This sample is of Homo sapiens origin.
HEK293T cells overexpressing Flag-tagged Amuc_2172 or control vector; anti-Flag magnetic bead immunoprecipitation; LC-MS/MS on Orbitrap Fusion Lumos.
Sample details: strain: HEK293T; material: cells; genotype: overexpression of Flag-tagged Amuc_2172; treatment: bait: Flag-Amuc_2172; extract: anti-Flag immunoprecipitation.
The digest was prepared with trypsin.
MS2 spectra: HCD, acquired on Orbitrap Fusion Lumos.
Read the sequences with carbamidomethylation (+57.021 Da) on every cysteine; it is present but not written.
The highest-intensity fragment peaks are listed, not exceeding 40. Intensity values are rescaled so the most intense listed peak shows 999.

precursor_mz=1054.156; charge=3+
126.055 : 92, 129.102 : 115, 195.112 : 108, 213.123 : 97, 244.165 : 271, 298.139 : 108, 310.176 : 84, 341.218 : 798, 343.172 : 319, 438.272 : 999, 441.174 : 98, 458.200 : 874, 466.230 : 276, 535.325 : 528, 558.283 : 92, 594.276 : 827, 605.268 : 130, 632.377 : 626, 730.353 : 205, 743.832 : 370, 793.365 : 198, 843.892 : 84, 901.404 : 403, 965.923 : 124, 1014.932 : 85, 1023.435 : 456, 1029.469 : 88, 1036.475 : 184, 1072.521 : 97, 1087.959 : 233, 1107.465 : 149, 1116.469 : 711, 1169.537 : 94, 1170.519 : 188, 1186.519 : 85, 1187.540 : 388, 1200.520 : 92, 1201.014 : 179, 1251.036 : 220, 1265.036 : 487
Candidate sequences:
1. RADDFPVRDDPSDVTDEDEGPAEPPPPPK, 99%
Calculated mass: 3159.4269 Da
Matched intensity: 88%
Cleavages seen: 19 of 28
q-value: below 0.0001
Protein match: Rab-like protein 6 (RABL6, Q3YEC7)
Position in protein: 585-613
Taxon: Homo sapiens
Precursor neutral mass: 3159.446 Da
Order taken from the database: R1-D3, P6-D9, P11-D13, P21-A22, P28-K29
Fragment matches: 438.272 -> y4+ | 458.200 -> b4+ | 594.276 -> b10++ | 341.218 -> y3+ | 1116.469 -> b20++ | 632.377 -> y6+ | 535.325 -> y5+ | 1265.036 -> b23++ | 1023.435 -> b18++ | 901.404 -> b16++ | 1187.540 -> b10+ | 743.832 -> b13++ | 343.172 -> b3+ | 244.165 -> y2+ | 1087.959 -> b19++ | 793.365 -> b14++ | 1170.519 -> b10-NH3+ | 1201.014 -> b22++ iso1 | 1107.465 -> b20-H2O++ | 605.268 -> b5+ | 965.923 -> b17++ | 129.102 -> y1-H2O+ | 298.139 -> internal PAE | 195.112 -> internal PP | 441.174 -> b4-NH3+ | 1072.521 -> b9+ | 1169.537 -> b10-H2O+ | 1200.520 -> b22++ | 1014.932 -> b18-NH3++ | 843.892 -> b15++